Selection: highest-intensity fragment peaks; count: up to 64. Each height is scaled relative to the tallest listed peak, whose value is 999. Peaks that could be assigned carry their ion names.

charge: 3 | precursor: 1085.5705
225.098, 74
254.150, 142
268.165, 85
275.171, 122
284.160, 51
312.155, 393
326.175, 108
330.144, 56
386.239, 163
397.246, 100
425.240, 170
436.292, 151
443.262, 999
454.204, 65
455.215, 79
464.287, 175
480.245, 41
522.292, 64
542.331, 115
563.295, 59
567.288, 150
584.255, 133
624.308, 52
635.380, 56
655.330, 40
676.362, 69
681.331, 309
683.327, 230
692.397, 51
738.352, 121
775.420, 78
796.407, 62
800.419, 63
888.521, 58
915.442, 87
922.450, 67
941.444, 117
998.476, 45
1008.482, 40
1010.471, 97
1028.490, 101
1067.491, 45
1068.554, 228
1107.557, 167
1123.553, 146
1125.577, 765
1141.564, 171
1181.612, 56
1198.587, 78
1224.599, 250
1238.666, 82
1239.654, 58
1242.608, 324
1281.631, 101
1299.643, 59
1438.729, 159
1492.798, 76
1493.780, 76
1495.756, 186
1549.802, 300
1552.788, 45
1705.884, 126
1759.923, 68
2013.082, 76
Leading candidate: no reliable match
Observed mass: 3253.690 Da

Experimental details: Sample source (organism): Verticillium dahliae JR2. Sample details: strain: JR2; material: mycelium; medium: potato dextrose medium; time: 5 days growth; extract: GFP-Trap pull-down eluate. Digest: trypsin. Which instrument? Q Exactive HF. The peak lists were processed by MaxQuant, which moves fragments of known charge to their 1+ m/z.